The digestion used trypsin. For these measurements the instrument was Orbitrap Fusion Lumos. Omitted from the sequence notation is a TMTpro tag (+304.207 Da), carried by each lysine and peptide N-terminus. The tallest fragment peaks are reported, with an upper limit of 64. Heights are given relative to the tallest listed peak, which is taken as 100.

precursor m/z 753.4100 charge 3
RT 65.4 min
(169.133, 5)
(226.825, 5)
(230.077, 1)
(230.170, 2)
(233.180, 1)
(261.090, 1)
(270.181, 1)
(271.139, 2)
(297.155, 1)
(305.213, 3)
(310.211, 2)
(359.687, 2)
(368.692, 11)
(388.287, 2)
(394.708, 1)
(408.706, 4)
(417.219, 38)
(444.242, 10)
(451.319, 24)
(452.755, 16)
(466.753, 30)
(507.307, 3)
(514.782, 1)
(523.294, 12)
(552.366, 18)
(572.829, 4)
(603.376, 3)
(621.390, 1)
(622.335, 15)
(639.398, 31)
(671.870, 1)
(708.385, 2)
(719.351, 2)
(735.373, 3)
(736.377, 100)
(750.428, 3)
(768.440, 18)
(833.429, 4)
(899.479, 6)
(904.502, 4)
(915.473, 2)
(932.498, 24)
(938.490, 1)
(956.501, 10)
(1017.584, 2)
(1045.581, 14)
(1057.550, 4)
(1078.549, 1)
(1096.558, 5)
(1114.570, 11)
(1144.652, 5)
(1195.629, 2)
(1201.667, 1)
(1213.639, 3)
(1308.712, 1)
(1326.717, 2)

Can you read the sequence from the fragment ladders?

The 3+ precursor ion, m/z 753.4100, has neutral mass 2257.208 Da.

y series, read from the C-terminus, starting from water plus a proton (19.018):
y1 451.319: +432.301 = K(+304.21)
y2 552.366: +101.047 = T
y3 639.398: +87.032 = S
y4 768.440: +129.042 = E
y5 899.479: +131.039 = M
y6 956.501: +57.022 = G
y7 1057.550: +101.049 = T
y8 1114.570: +57.020 = G
y9 1213.639: +99.069 = V
y10 1326.717: +113.078 = L/I
From: last y ion; to: whole peptide (MH+); difference: 931.50 = a stretch that the mass alone does not identify

The b-ion series, read from the N-terminus, with a start of 1.007 (one proton):
b2 507.307: +506.300 = possibly A + M, or C + V, or T + T, after taking off the terminal +304.21
b3 622.335: +115.028 = D
b4 736.377: +114.042 = N
b5 833.429: +97.052 = P
b6 932.498: +99.069 = V
b7 1045.581: +113.083 = L/I
b8 1144.652: +99.071 = V
b9 1201.667: +57.015 = G

Partial sequence: {506.300}DNPVLVGTGMESTK. Leu and Ile weigh the same, so both are written L.

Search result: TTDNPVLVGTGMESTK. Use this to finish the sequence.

506.300 Da is [TMTpro]-TT, whose residues add up to 506.303.
Whole peptide: calculated 2257.212 Da, measured 2257.208.

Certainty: 0.99
Ion assignments:
451.319: y1
552.366: y2
639.398: y3
768.440: y4
899.479: y5
956.501: y6
1057.550: y7
1114.570: y8
1213.639: y9
1326.717: y10
507.307: b2
622.335: b3
736.377: b4
833.429: b5
932.498: b6
1045.581: b7
1144.652: b8
1201.667: b9
621.390: y3-H2O
750.428: y4-H2O
938.490: y6-H2O
1096.558: y8-H2O
1195.629: y9-H2O
1308.712: y10-H2O
719.351: b4-NH3
915.473: b6-NH3
708.385: a4
904.502: a6
1017.584: a7
230.077: internal DN
261.090: internal ME
270.181: internal LVG
310.211: internal PVL
305.213: tag ion